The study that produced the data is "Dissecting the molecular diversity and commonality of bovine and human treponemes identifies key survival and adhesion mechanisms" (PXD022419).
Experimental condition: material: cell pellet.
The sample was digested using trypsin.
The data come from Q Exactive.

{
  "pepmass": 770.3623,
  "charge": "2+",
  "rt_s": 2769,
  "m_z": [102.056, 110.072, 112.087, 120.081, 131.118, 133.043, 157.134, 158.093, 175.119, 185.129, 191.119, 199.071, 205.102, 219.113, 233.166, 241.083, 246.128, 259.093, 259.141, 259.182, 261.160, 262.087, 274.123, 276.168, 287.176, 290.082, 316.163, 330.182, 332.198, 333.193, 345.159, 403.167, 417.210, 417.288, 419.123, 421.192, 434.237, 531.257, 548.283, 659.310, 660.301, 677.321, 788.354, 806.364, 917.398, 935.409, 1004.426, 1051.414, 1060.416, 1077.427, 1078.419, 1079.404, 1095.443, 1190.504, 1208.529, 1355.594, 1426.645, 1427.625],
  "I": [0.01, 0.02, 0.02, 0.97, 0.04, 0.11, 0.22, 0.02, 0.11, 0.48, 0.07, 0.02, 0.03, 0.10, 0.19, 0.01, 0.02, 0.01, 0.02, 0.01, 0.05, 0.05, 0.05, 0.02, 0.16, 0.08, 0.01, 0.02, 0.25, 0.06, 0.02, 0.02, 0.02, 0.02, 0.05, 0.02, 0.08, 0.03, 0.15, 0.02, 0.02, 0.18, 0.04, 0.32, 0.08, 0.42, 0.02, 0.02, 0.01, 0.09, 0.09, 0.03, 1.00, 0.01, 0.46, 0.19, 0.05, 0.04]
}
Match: IAFLC(cam)EEENTGTR 0.99
Chemical formula: C64H102N18O24S
Precursor error: +4.2 ppm
Intensity explained: 93%
Cleavages seen: 12 of 12
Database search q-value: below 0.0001
Protein match: Phenylalanine--tRNA ligase beta subunit (pheT, A0A0B7GSH2)
Neutral mass: 1538.710 Da
Residues the ladder does not order: none
Ion assignments: 175.119 [y1], 276.168 [y2], 333.193 [y3], 434.237 [y4], 548.283 [y5], 677.321 [y6], 806.364 [y7], 935.409 [y8], 1095.443 [y9], 1208.529 [y10], 1355.594 [y11], 1426.645 [y12], 185.129 [b2], 332.198 [b3], 158.093 [y1-17], 259.141 [y2-17], 316.163 [y3-17], 417.210 [y4-17], 531.257 [y5-17], 659.310 [y6-18], 660.301 [y6-17], 788.354 [y7-18], 917.398 [y8-18], 1077.427 [y9-18], 1078.419 [y9-17], 1190.504 [b10-17], 157.134 [a2], 191.119 [int(AF-28)], 219.113 [int(AF)], 233.166 [int(FL-28)], 241.083 [int(EE-18)], 246.128 [int(LC(cam)-28)], 259.093 [int(EE)], 261.160 [int(FL)], 262.087 [int(C(cam)E-28)], 274.123 [int(LC(cam))], 290.082 [int(C(cam)E)], 403.167 [int(LC(cam)E)], 419.123 [int(C(cam)EE)], 421.192 [int(FLC(cam))], 102.056 [Imm-E], 112.087 [Imm-R-17], 120.081 [Imm-F], 133.043 [Imm-C(cam)]